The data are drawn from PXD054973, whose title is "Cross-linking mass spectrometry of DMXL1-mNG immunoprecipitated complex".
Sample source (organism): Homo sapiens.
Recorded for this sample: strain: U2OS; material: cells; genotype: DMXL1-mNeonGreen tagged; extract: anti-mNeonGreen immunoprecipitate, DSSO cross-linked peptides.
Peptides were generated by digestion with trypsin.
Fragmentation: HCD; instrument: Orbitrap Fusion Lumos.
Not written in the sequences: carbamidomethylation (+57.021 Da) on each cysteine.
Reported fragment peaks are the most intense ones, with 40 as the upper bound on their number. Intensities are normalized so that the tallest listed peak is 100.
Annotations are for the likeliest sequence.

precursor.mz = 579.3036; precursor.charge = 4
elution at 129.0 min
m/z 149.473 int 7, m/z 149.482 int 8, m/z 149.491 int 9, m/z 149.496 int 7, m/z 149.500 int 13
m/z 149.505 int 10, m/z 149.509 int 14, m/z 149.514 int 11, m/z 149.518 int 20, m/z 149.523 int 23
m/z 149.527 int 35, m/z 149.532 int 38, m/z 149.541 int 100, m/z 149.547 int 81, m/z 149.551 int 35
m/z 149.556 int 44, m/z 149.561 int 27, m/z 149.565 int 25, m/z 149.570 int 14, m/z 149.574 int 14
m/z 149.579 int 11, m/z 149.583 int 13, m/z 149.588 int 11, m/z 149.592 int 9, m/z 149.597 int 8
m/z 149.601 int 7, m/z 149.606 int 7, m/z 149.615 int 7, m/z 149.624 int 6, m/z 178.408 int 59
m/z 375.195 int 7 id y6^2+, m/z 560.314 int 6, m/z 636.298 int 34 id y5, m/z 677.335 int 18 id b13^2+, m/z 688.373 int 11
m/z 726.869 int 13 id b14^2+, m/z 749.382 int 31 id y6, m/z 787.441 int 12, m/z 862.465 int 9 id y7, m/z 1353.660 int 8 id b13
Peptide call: TSLSSAAIDHQIEVLLSEWSK
Probability correct: 60%
Measured neutral mass: 2313.185 Da